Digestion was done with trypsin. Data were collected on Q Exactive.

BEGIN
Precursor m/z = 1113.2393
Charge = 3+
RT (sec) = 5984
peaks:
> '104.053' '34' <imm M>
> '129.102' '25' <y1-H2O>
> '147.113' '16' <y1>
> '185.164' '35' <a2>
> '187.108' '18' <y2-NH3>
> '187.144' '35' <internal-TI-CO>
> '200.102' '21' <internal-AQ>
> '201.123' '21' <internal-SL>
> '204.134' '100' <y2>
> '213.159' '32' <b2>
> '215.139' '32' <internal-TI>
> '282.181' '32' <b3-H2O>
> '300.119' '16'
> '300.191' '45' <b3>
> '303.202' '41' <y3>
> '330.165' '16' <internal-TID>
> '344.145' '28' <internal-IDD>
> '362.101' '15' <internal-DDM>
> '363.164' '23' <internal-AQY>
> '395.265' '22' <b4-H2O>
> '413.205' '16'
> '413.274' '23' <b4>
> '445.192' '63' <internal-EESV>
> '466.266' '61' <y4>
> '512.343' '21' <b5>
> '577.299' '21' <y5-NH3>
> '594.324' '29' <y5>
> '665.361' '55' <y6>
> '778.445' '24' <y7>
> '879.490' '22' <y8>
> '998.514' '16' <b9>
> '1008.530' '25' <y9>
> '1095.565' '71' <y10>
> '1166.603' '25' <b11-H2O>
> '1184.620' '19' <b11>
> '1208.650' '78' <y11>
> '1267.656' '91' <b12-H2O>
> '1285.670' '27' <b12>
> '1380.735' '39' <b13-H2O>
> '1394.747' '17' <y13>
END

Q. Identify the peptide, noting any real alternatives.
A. LVSLVNNEESVTIDDMALSVISETIAQYVGK (prob. 0.99)

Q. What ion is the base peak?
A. Identity of m/z 204.134: y2 - the last 2 residues (GK), charge 1+.

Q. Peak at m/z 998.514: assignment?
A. m/z 998.514, ion b9, the first 9 residues (LVSLVNNEE), charge 1+.